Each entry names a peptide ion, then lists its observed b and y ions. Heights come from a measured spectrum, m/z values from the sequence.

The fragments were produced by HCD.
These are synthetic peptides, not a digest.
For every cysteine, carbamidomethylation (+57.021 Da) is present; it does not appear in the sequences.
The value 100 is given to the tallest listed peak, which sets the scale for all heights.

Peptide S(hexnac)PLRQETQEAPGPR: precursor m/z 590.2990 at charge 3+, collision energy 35
175.119 10 y1+
213.627 13 y4++
272.172 9 y2+
329.193 11 y3+
426.246 96 y4+
497.283 100 y5+
626.326 36 y6+
634.821 13 y11++
691.363 15 y12++
739.889 10 y13++
754.384 18 y7+
855.432 35 y8+
984.474 16 y9+
1112.533 57 y10+

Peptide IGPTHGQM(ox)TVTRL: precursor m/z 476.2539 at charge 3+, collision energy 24
171.113 11 b2+
368.705 1 y6++
389.251 6 y3+
419.697 3 b8++
488.319 5 y4+
529.774 5 y9++
580.298 3 y10++
589.367 7 y5+
628.824 41 y11++
648.330 8 b12++
657.335 100 y12++
691.352 1 b7+
736.402 2 y6+
921.482 2 y8+

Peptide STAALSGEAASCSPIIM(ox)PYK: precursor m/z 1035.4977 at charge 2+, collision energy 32
147.113 14 y1+
189.087 7 b2+
260.124 53 b3+
310.176 18 y2+
331.161 92 b4+
407.229 100 y3+
444.245 20 b5+
531.277 9 b6+
554.264 64 y4+
588.299 4 b7+
667.348 26 y5+
717.341 8 b8+
770.363 12 y14++
788.378 13 b9+
859.416 12 b10+
877.485 37 y7+
964.517 20 y8+
1124.548 19 y9+
1193.510 5 b13+
1211.580 36 y10+
1282.617 29 y11+
1353.654 29 y12+
1482.697 7 y13+
1539.718 16 y14+
1626.750 20 y15+
1739.834 6 y16+

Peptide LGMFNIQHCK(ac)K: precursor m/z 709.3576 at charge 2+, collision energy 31
147.113 74 y1+
171.113 21 b2+
302.153 40 b3+
317.218 35 y2+
477.249 78 y3+
485.250 23 y7++
558.785 71 y8++
563.265 16 b5+
614.308 100 y4+
624.305 49 y9++
652.816 69 y10++
676.349 14 b6+
742.366 61 y5+
855.451 55 y6+
941.466 9 b8+
969.493 95 y7+
1101.497 9 b9+
1116.562 62 y8+
1247.602 4 y9+
1271.602 5 b10+
1304.624 16 y10+

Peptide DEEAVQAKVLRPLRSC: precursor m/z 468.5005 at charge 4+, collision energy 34
179.048 5 y1+
245.077 22 b2+
266.081 1 y2+
374.119 2 b3+
394.713 1 y6++
400.573 2 y10+++
443.259 10 y11+++
451.255 6 y7++
476.282 23 y12+++
499.961 18 y13+++
500.790 22 y8++
542.975 6 y14+++
564.837 27 y9++
600.356 76 y10++
632.318 10 y5+
664.385 100 y11++
713.919 27 y12++
749.438 8 y13++

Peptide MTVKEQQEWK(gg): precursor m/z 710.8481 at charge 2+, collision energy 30
233.095 18 b2+
261.156 100 y1+
332.164 3 b3+
423.213 1 b7++
447.235 60 y2+
460.259 5 b4+
487.734 2 b8++
545.270 2 y7++
576.278 6 y3+
580.774 2 b9++
589.301 15 b5+
594.804 5 y8++
645.328 10 y9++
704.336 3 y4+
717.360 12 b6+
832.395 2 y5+
845.419 12 b7+
961.437 8 y6+
974.461 28 b8+
1089.532 18 y7+
1160.541 17 b9+
1188.601 10 y8+
1289.648 4 y9+

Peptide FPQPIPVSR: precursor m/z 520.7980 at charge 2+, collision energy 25
175.119 1 y1+
229.640 6 y4++
245.128 16 b2+
262.151 3 y2+
286.182 1 y5++
334.708 1 y6++
373.187 25 b3+
398.737 10 y7++
447.264 71 y8++
458.272 24 y4+
571.356 4 y5+
583.324 5 b5+
668.409 100 y6+
779.445 5 b7+
796.468 21 y7+
893.520 1 y8+

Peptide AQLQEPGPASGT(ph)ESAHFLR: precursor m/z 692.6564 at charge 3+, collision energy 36
175.119 26 y1+
200.103 100 b2+
288.203 14 y2+
313.187 14 b3+
435.271 18 y3+
570.288 6 b5+
572.330 17 y4+
643.367 11 y5+
676.803 6 y12++
730.399 26 y6+
753.840 13 y14++
859.442 26 y7+
1184.510 8 y10+

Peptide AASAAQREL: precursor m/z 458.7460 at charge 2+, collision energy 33
132.102 11 y1+
143.081 42 b2+
230.114 17 b3+
273.156 2 y4++
301.151 4 b4+
308.674 6 y5++
344.193 3 y6++
372.188 1 b5+
387.709 1 y7++
417.246 14 y3+
545.304 42 y4+
616.341 100 y5+
656.347 2 b7+
687.378 46 y6+
774.410 95 y7+
785.390 5 b8+
845.448 10 y8+